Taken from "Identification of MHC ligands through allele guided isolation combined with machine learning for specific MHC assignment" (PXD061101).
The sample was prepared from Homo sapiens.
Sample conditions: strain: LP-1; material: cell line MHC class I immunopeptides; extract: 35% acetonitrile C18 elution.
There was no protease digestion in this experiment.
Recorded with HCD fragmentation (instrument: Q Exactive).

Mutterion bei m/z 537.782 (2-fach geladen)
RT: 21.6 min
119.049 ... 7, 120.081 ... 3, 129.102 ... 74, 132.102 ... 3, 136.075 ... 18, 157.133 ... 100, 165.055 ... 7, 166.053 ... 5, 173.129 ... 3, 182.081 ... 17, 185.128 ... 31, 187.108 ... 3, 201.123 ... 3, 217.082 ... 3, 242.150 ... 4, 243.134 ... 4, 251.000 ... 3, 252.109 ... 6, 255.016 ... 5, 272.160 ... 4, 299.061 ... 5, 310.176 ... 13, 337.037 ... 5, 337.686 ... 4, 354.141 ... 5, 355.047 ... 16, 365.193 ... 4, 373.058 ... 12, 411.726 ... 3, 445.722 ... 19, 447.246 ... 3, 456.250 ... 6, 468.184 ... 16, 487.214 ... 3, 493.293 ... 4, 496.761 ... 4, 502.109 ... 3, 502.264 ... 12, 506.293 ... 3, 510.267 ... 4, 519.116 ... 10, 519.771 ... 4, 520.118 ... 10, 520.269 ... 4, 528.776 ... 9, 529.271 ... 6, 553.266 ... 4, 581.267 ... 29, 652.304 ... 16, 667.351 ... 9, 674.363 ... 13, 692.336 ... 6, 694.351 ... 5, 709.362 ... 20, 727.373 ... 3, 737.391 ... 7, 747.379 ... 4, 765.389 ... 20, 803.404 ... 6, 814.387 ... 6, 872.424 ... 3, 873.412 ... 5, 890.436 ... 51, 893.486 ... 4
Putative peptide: ALSEHNLKY
Confidence: near certain, 99%
Formula: C48H75N13O15 | Theoretical neutral mass: 1073.5506 Da | Explained intensity: 58% | Bonds covered: 7 of 8 | Species: Homo sapiens | Order taken from the database: H5-N6
Interpreted peaks: 136.075 -> Y immonium | 157.133 -> a(2) | 173.129 -> int(LS-CO) | 182.081 -> y(1) | 185.128 -> b(2) | 201.123 -> int(LS) | 217.082 -> int(SE) | 252.109 -> int(HN) | 272.160 -> b(3) | 310.176 -> y(2) | 337.686 -> y(5) 2+ | 354.141 -> int(SEH) | 365.193 -> int(HNL) | 445.722 -> y(7) 2+ | 447.246 -> b(8) 2+ | 468.184 -> int(SEHN) | 502.264 -> y(8) 2+ | 528.776 -> parent-H2O 2+ | 529.271 -> parent-NH3 2+ | 652.304 -> b(6) | 674.363 -> y(5) | 737.391 -> a(7) | 747.379 -> b(7)-H2O | 765.389 -> b(7) | 803.404 -> y(6) | 872.424 -> y(7)-H2O | 873.412 -> y(7)-NH3 | 890.436 -> y(7) | 893.486 -> b(8)